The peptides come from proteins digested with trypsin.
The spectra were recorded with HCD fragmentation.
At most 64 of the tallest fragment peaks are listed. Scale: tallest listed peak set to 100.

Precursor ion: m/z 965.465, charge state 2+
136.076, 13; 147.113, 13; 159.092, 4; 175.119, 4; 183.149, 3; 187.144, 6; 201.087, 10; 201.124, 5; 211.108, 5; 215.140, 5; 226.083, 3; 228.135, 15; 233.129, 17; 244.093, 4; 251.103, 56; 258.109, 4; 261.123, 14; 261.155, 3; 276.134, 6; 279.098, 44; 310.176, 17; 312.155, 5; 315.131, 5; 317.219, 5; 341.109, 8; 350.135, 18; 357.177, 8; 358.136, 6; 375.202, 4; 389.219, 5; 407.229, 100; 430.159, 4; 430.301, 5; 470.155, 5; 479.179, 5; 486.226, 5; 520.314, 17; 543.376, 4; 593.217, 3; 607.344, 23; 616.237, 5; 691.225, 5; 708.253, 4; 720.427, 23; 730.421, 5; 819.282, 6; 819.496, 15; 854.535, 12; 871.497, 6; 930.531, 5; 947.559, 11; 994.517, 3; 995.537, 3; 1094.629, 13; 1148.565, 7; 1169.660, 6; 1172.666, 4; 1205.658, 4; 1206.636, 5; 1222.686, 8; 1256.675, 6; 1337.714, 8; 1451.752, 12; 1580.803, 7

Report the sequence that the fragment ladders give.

Neutral mass 1928.915 Da (precursor m/z 965.465, 2+).

y series, read from the C-terminus, starting from water plus a proton (19.018):
y1 147.113: +128.095 = K
y2 310.176: +163.063 = Y
y3 407.229: +97.053 = P
y4 520.314: +113.085 = L/I
y5 607.344: +87.030 = S
y6 720.427: +113.083 = L/I
y7 819.496: +99.069 = V
y8 947.559: +128.063 = Q
y9 1094.629: +147.070 = F
y10 1222.686: +128.057 = Q
y11 1337.714: +115.028 = D
y12 1451.752: +114.038 = N
y13 1580.803: +129.051 = E
The whole peptide (MH+) lies 349.12 above the last y ion, matching a gap that this step does not resolve

We read the b series from the N-terminus, starting from a proton (1.007):
b2 279.098: +278.091 = a gap consistent with D + Y, or F + M, or M + M(+15.99)
b3 350.135: +71.037 = A
b4 479.179: +129.044 = E
b5 593.217: +114.038 = N
b6 708.253: +115.036 = D

Result: [278.091 Da]AENDQFQVLSLPYK, incomplete where a mass is shown. Mass does not tell L from I, so L stands for either.

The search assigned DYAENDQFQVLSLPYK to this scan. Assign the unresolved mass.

The gap of 278.091 is DY, calculated 278.090.
Its calculated mass is 1928.916 Da, and the precursor gives 1928.915.

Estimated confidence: 0.99
Peak labels: 136.076 immonium Y, 147.113 y1, 201.087 AE internal, 201.124 LS internal, 226.083 EN-H2O internal, 228.135 QV internal, 233.129 PY-CO internal, 244.093 EN internal, 251.103 a2, 261.123 PY internal, 276.134 QF internal, 279.098 b2, 310.176 y2, 315.131 AEN internal, 350.135 b3, 358.136 NDQ internal, 375.202 FQV internal, 389.219 y3-H2O, 407.229 y3, 430.159 AEND internal, 479.179 b4, 520.314 y4, 593.217 b5, 607.344 y5, 691.225 b6-NH3, 708.253 b6, 720.427 y6, 819.282 b7-NH3, 819.496 y7, 930.531 y8-NH3, 947.559 y8, 1094.629 y9, 1205.658 y10-NH3, 1222.686 y10, 1337.714 y11, 1451.752 y12, 1580.803 y13